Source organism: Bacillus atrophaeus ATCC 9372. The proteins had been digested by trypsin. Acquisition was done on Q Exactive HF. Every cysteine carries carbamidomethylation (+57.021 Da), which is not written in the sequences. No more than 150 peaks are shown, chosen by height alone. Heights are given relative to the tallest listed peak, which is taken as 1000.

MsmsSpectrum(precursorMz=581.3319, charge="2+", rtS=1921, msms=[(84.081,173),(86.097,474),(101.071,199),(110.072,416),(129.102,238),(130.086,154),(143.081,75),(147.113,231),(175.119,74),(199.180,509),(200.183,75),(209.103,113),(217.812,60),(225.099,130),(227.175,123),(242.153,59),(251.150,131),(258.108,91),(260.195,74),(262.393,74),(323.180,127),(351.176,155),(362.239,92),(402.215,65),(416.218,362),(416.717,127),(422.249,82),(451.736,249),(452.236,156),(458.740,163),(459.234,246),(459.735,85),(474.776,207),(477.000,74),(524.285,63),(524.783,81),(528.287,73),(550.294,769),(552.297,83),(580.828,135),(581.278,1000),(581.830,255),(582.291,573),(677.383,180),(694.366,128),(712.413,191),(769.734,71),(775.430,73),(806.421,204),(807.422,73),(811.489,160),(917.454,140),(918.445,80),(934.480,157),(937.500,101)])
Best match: AAAHVMLHALK (confidence 99%)
Mods: none
Calculated mass: 1160.6488 Da
Mass error: +0.4 ppm
Matched intensity: 36%
Bond coverage: 8 of 10
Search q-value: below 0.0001
Protein: Formimidoylglutamase (BATR1942_17730, A0ABM5M2T2)
Protein positions: 301-311
Residues whose order the peaks leave open: M6-L7
Peak identities: y1 = 147.113, y2 = 260.195, y6 = 712.413, y7 = 811.489, y8^2 = 474.776, b2 = 143.081, b4 = 351.176, b7 = 694.366, b8^2 = 416.218, b9^2 = 451.736, y1-18 = 129.102, y1-17 = 130.086, a4 = 323.180, imm. K-17 = 84.081, imm. L/I = 86.097, imm. H = 110.072, b8^2+i = 416.717, b9^2+i = 452.236